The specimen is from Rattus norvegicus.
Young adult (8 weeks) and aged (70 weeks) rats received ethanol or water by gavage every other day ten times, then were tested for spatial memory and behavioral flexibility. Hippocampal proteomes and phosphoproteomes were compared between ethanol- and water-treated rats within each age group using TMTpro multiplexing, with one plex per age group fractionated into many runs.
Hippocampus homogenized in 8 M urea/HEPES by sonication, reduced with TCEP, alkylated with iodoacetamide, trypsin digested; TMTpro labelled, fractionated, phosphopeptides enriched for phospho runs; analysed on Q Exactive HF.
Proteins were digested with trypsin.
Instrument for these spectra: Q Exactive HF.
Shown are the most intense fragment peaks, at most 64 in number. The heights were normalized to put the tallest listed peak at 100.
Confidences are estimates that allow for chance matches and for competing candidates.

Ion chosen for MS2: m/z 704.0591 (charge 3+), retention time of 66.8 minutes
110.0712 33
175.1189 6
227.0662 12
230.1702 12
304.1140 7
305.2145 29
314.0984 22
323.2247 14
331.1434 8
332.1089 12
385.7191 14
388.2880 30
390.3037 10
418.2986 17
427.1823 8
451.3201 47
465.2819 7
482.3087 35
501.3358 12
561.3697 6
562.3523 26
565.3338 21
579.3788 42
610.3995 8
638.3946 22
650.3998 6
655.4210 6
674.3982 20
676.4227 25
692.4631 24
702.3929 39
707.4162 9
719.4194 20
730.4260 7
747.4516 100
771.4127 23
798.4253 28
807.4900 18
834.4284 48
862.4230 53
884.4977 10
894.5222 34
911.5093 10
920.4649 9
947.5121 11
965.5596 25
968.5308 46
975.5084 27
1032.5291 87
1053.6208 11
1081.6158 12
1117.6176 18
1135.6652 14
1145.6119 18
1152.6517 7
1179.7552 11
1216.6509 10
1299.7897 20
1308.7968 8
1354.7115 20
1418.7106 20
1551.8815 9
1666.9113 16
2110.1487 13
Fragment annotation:
451.32	y1
579.38	y2
692.46	y3
807.49	y4
894.52	y5
965.56	y6
1135.67	y8
418.30	b1
565.33	b2
702.39	b3
862.42	b4
975.51	b5
1032.53	b6
1145.61	b7
1216.65	b8
1418.71	b10
561.37	y2-H2O
562.35	y2-NH3
501.34	b2-CH4SO
638.39	b3-CH4SO
798.43	b4-CH4SO
911.51	b5-CH4SO
968.53	b6-CH4SO
1081.62	b7-CH4SO
1152.65	b8-CH4SO
1354.71	b10-CH4SO
390.30	a1
674.40	a3
834.43	a4
947.51	a5
1117.62	a7
331.14	int. C(+57.02)LG
110.07	immonium H
305.21	cleaved tag
Candidate: (+304.21)-IM(+15.99)HC(+57.02)LGLASDIQK(+304.21)
Confidence: almost certain
Chemical formula: C79[13C]14H158N20[15N]4O26S2
Monoisotopic mass: 2109.1572 Da
Matched intensity: 64%
Bonds covered: 12 of 12
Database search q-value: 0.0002
From protein: Biliverdin reductase A (Blvra, P46844)
Residues: 277-289
Protein's organism: Rattus norvegicus
Measured neutral mass: 2109.155 Da
Residues whose order the peaks leave open: none